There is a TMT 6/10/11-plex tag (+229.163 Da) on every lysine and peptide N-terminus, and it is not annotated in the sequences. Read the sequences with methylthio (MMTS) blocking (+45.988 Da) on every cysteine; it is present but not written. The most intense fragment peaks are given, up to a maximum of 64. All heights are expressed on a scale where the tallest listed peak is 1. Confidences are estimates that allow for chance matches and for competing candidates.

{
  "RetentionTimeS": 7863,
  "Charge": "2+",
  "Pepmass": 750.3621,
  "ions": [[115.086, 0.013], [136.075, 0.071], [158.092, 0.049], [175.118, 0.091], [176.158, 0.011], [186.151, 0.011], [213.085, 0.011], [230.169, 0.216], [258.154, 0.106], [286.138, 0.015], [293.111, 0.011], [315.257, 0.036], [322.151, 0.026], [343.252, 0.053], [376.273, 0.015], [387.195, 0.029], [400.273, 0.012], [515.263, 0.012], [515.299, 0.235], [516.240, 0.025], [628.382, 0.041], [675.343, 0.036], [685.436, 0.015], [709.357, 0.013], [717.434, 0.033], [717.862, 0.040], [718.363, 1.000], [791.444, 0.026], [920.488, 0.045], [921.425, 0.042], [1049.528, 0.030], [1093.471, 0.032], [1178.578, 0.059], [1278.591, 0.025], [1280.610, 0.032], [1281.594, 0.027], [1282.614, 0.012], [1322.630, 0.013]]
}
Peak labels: y1 +R (175.118); y2 +M[Oxidation] (322.151); b1 +L (343.252); b2 +G (400.273); b3 +D (515.299); b4 +L (628.382); b5 +Y (791.444); b6 +E (920.488); b7 +E (1049.528); b8 +E (1178.578); y1-17 (158.092); y2-64 (258.154); y3-64 (387.195); y4-64 (516.240); y7-64 (921.425); y9-64 (1093.471); a1 (315.257); precursor-64^2+ (718.363); int. GDL (286.138); Y immonium (136.075); whole tag (230.169)
Possible peptides:
#1 LGDLYEEEM[Oxidation]R (0.99)
PTMs: oxidation on M9
Formula: C61[13C]4H103N14[15N]O23S
Mass error: -5.3 ppm
Intensity explained: 87%
Bonds covered: 9 of 9

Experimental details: The study covers Mus musculus and Rattus norvegicus. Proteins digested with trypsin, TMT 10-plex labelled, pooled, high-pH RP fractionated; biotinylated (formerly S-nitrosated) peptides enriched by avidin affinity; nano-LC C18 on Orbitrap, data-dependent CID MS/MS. Digestion protease: trypsin. Spectrometer: Q Exactive HF.